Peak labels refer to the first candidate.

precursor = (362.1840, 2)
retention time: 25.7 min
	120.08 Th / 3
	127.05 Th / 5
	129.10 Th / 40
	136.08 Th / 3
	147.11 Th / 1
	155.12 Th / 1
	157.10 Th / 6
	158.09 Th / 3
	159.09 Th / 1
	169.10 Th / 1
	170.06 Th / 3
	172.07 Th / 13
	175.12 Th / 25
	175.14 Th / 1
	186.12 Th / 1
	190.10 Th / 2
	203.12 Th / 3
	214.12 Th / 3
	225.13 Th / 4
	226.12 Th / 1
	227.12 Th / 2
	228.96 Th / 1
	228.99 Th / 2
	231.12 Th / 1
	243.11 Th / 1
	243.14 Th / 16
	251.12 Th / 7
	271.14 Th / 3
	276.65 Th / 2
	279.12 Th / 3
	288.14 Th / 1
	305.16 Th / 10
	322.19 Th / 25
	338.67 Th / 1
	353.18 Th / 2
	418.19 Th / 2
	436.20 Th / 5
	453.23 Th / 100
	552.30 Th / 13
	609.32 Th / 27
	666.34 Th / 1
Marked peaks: 175.12 = y1 +R, 322.19 = y2 +F, 453.23 = y3 +M, 552.30 = y4 +V, 276.65 = y4++, 609.32 = y5 +G, 305.16 = y5++, 666.34 = y6 +G, 172.07 = b3 +GGG, 271.14 = b4 +V, 158.09 = y1-NH3, 436.20 = y3-NH3, 243.14 = a4, 353.18 = p-H2O++, 129.10 = internal-GV-CO, 157.10 = internal-GV, 203.12 = internal-VM-CO, 214.12 = internal-GGV, 231.12 = internal-VM, 251.12 = internal-MF-CO, 279.12 = internal-MF, 288.14 = internal-GVM, 120.08 = immonium F
Call: GGGVMFR
Confidence: confident, 99%
PTMs: none
Formula: C31H50N10O8S
Matched intensity: 90%
Cleavages seen: 6 of 6
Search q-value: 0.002
Order taken from the database: none

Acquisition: Conditions of this sample: organism: Metallosphaera javensis and Candidatus Micrarchaeota ARM-1; material: whole cells; treatment: co-culture with symbiont ARM-1. The protease used was trypsin. Instrument: Orbitrap Exploris 480; fragmentation: HCD.